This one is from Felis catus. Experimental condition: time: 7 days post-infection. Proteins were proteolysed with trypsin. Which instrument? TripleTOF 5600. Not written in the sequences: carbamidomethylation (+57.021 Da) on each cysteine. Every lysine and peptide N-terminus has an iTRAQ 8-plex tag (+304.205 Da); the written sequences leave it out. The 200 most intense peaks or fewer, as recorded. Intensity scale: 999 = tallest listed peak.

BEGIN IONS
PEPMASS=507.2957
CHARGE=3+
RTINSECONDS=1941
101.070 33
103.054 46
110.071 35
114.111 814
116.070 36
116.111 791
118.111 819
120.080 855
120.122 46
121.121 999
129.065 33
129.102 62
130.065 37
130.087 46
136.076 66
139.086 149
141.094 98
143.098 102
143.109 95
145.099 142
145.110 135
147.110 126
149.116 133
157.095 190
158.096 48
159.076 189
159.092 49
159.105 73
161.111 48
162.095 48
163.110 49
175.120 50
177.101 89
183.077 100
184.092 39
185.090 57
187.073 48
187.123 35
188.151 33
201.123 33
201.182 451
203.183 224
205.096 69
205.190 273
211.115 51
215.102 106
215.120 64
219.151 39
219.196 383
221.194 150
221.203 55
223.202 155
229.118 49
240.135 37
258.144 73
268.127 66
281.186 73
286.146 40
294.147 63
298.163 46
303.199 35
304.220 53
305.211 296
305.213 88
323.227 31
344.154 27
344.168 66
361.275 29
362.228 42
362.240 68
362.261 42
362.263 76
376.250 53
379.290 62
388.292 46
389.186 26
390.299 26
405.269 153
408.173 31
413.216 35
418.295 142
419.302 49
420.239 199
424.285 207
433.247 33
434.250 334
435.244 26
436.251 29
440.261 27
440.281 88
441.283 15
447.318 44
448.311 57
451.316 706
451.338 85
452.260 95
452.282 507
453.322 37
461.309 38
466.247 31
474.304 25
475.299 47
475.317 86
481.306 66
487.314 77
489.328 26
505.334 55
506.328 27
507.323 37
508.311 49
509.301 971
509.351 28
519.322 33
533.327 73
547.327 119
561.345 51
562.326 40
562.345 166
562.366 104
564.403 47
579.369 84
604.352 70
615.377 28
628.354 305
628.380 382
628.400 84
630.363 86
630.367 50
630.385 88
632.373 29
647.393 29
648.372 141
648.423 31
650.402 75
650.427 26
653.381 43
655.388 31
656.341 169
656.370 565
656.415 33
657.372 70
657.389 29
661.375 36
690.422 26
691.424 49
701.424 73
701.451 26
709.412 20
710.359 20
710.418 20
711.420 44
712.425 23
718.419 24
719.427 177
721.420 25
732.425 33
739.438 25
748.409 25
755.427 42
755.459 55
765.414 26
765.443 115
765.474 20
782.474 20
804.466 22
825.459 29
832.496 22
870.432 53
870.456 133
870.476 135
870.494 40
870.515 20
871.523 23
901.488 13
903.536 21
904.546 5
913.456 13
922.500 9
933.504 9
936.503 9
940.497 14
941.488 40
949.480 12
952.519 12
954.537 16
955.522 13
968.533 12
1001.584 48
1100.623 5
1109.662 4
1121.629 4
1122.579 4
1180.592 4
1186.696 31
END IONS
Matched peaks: 451.316 y1 | 579.369 y2 | 650.402 y3 | 765.443 y4 | 452.282 b1 | 509.301 b2 | 656.370 b3 | 755.427 b4 | 870.476 b5 | 941.488 b6 | 562.345 y2-17 | 748.409 y4-17 | 424.285 a1 | 481.306 a2 | 628.380 a3 | 101.070 immonium Q | 305.211 cleaved tag | 114.111 tag reporter | 116.111 tag reporter | 118.111 tag reporter | 120.122 tag reporter | 121.121 tag reporter | 657.372 b3 13C
Likeliest peptide: FGFVDAQK
Confidence: high, 99%
Other contenders: none close
Mods: only the fixed ones | Matched intensity: 40% | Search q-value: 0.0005 | Protein match: MPN domain-containing protein (PRPF8, A0ABI8AJX8) | Protein positions: 86-93 | Organism: Felis catus | Residues the ladder does not order: none